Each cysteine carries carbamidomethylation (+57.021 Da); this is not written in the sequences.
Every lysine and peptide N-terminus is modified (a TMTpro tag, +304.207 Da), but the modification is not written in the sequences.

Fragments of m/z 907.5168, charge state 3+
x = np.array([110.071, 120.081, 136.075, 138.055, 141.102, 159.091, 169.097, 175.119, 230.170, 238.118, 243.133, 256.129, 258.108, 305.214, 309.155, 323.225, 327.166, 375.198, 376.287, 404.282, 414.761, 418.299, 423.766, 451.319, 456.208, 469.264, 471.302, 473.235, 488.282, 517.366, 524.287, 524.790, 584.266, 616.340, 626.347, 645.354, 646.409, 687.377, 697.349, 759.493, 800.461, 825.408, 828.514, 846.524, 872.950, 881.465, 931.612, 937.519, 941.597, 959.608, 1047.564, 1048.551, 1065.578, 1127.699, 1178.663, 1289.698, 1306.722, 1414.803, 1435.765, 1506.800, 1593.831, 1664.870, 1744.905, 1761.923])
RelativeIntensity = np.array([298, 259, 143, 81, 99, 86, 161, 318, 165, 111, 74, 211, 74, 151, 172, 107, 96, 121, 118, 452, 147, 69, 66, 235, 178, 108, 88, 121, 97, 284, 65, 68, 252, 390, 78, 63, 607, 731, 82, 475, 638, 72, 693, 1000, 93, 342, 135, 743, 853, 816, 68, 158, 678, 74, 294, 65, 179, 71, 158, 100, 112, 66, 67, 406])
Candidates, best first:
1) VLELSIPASAEQIQHLAGAIAER - 90%
Elemental formula: C114[13C]7H203N31[15N]2O37; Monoisotopic mass: 2719.5193 Da; Error: +3.4 ppm; Intensity explained: 87%; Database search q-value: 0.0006; Protein: Laminin subunit beta-2 (LAMB2, P55268); Location: 1540-1562; Order not fixed by the main ion series: G18-A19, A21-E22
Annotation: 110.071 = immonium H; 141.102 = internal-PA-28; 169.097 = internal-PA; 175.119 = y1; 238.118 = internal-PAS-18; 243.133 = internal-LE; 256.129 = internal-PAS; 258.108 = internal-EQ; 305.214 = tag ion; 327.166 = internal-PASA; 375.198 = y3; 376.287 = a1; 404.282 = b1; 456.208 = internal-PASAE; 469.264 = y9(2+); 488.282 = y4; 517.366 = b2; 524.287 = y10-18(2+); 524.790 = y10-18(2+) 13C; 584.266 = internal-PASAEQ; 616.340 = y6; 645.354 = y12-17(2+); 646.409 = b3; 687.377 = y7; 759.493 = b4; 800.461 = y8; 828.514 = b5-18; 846.524 = b5; 872.950 = y17-17(2+); 881.465 = y17(2+); 931.612 = a6; 937.519 = y9; 941.597 = b6-18; 959.608 = b6; 1047.564 = y10-18; 1048.551 = y10-17; 1065.578 = y10; 1127.699 = b8; 1178.663 = y11; 1289.698 = y12-17; 1306.722 = y12; 1414.803 = b11; 1435.765 = y13; 1506.800 = y14; 1593.831 = y15; 1664.870 = y16; 1744.905 = y17-17; 1761.923 = y17

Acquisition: Origin (species): Homo sapiens. Digestion was done with trypsin. Peptides were fragmented with HCD and the spectra were recorded on Orbitrap Exploris 480.